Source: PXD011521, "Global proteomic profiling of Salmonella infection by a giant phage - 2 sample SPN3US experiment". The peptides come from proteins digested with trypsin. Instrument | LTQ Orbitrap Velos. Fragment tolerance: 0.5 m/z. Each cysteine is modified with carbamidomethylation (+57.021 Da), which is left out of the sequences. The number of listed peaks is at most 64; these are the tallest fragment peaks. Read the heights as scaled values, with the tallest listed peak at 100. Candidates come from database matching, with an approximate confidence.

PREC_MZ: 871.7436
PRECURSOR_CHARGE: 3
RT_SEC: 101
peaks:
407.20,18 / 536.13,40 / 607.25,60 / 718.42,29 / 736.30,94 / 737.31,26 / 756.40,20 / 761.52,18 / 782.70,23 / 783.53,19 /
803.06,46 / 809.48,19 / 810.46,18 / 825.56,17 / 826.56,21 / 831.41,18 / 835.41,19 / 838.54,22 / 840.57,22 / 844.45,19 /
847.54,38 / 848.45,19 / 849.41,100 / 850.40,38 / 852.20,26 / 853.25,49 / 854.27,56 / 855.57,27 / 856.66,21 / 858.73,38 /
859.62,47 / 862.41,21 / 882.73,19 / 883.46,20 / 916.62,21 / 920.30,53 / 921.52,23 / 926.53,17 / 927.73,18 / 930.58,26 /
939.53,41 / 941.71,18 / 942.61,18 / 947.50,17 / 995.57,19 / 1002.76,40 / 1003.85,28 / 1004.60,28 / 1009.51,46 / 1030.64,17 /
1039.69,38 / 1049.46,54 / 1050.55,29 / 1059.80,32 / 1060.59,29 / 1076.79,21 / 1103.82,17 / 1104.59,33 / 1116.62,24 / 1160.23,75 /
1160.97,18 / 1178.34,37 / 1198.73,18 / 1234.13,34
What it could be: {"FFSIDGTKLPDDVEEAIEAEMEK": "firm"}
PTMs: none
Calculated mass: 2612.2204 Da
Matched intensity: 53%
Backbone bonds with an ion: 14 of 22
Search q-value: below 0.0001
Observed mass: 2612.209 Da
Order not fixed by the main ion series: G6-K8, P10-V13, M21-K23
Explained peaks: y3 (407.20); y4 (536.13); y5 (607.25); b13++ (718.42); y6 (736.30); y6 isotope (737.31); y14++ (803.06); y7-H2O (831.41); b15-H2O++ (838.54); b15++ (847.54); y7 (849.41); y7 isotope (850.40); y15++ (859.62); y8 (920.30); b17-H2O++ (930.58); b17++ (939.53); y18++ (1002.76); b9 (1009.51); b19-H2O++ (1030.64); b19++ (1039.69); y9 (1049.46); y9 isotope (1050.55); y19++ (1059.80); y20++ (1116.62); y21++ (1160.23)